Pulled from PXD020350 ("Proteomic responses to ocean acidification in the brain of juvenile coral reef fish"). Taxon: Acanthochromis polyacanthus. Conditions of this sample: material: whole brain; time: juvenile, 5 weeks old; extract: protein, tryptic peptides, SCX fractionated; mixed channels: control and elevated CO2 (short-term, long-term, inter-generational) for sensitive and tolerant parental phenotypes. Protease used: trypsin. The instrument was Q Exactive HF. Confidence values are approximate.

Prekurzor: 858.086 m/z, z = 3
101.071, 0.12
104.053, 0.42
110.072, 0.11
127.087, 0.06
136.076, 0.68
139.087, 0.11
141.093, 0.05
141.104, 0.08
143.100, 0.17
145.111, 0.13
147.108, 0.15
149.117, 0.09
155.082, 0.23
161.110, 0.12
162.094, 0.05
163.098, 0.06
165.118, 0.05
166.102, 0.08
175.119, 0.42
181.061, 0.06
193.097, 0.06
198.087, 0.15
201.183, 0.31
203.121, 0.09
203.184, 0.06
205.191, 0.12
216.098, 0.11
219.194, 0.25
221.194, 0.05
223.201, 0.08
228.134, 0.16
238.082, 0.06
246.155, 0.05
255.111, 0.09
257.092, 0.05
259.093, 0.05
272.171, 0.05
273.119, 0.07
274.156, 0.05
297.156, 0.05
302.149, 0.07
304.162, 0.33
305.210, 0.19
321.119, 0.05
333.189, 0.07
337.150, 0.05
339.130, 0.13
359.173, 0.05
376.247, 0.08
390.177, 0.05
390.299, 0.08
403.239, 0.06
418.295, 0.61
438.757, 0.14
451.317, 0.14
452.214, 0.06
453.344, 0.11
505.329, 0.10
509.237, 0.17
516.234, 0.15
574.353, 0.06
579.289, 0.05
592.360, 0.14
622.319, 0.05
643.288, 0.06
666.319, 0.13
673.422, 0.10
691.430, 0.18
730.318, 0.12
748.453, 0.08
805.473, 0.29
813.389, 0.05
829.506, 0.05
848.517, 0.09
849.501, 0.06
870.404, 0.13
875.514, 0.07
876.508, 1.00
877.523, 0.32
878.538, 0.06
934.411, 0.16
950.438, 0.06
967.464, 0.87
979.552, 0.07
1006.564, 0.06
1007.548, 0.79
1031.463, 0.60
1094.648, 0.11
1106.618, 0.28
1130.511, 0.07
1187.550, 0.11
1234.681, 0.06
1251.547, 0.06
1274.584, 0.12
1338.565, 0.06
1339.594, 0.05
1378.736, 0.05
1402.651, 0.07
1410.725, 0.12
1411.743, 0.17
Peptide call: [+304.2054]-LSSVGGAMVQSGYPGFSYM[+15.9949]SAR
Confidence: secure
Mods: an iTRAQ 8-plex tag on the N-terminus and oxidation on M19
Calculated monoisotopic mass: 2571.2404 Da
Matched intensity: 63%
Backbone bonds with an ion: 19 of 21
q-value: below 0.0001
Protein's organism: Acanthochromis polyacanthus
Measured neutral mass: 2571.236 Da
Residues the ladder does not order: G15-F16, Y18-M19
Peak assignments:
101.071 → immonium Q
104.053 → immonium M
127.087 → internal PG-28
136.076 → immonium Y
155.082 → internal PG
175.119 → y1
198.087 → internal QS-18
216.098 → internal QS
228.134 → internal VQ
246.155 → y2
255.111 → internal QSG-18
273.119 → internal QSG
302.149 → internal PGF
305.210 → whole tag
333.189 → y3
359.173 → internal MVQ
390.299 → a1
418.295 → b1
505.329 → b2
516.234 → y9^2
574.353 → b3-18
579.289 → y5-64
592.360 → b3
643.288 → y5
666.319 → y6-64
673.422 → b4-18
691.430 → b4
730.318 → y6
748.453 → b5
805.473 → b6
813.389 → y7-64
848.517 → a7
876.508 → b7
934.411 → y8
967.464 → y9-64
979.552 → a8
1007.548 → b8
1031.463 → y9
1106.618 → b9
1187.550 → y11-64
1234.681 → b10
1251.547 → y11
1274.584 → y12-64
1378.736 → b12